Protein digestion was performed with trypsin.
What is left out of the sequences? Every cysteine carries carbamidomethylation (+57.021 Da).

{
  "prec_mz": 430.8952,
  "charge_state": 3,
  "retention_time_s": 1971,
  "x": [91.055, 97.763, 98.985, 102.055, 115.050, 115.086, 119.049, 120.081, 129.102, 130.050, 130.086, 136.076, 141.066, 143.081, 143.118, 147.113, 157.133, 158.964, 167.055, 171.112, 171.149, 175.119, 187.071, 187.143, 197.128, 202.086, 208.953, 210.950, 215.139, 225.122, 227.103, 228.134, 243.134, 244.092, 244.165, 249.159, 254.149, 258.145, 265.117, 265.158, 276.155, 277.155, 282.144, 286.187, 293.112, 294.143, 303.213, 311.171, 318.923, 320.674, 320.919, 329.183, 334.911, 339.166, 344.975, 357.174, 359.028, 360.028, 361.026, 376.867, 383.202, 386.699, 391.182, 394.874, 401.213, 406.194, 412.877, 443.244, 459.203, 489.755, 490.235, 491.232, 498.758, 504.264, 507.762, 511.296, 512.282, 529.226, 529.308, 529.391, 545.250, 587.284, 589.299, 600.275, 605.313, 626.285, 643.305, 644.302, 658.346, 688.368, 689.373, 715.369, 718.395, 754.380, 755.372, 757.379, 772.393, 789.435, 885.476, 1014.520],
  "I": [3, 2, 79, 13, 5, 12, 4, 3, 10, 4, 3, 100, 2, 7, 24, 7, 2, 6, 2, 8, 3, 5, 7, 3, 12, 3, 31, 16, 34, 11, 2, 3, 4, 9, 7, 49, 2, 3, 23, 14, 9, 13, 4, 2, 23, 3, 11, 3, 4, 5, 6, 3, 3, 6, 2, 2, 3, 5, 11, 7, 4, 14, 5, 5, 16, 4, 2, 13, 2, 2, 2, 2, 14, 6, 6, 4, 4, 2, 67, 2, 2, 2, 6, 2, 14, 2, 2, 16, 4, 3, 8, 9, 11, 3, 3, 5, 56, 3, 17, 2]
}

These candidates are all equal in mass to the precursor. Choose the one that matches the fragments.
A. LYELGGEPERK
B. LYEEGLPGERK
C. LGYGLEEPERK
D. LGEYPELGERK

A: LYELGGEPERK. The number of matched b and y ions is 15 for A, 9 for B, 7 for C and 4 for D.

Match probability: 99%
Fragment assignments: 102.055 = Imm-E, 115.050 = int GG, 129.102 = y1-H2O+, 130.086 = y1-NH3+, 136.076 = Imm-Y, 143.118 = int LG-CO, 147.113 = y1+, 171.112 = int LG, 187.071 = int GE, 215.139 = int EL-CO, 225.122 = int EL-H2O, 227.103 = int EP, 228.134 = int LGG, 243.134 = int EL, 244.092 = int GGE, 249.159 = a2+, 265.117 = int YE-CO, 265.158 = y4++, 277.155 = b2+, 286.187 = y2-NH3+, 293.112 = int YE, 303.213 = y2+, 320.674 = y5-H2O++, 357.174 = int ELGG, 383.202 = int PER, 386.699 = y7++, 406.194 = b3+, 443.244 = y8++, 498.758 = y9-H2O++, 507.762 = y9++, 511.296 = y4-H2O+, 512.282 = y4-NH3+, 529.308 = y4+, 589.299 = y10++, 658.346 = y5+, 715.369 = y6+, 754.380 = y7-H2O+, 755.372 = y7-NH3+, 772.393 = y7+, 885.476 = y8+, 1014.520 = y9+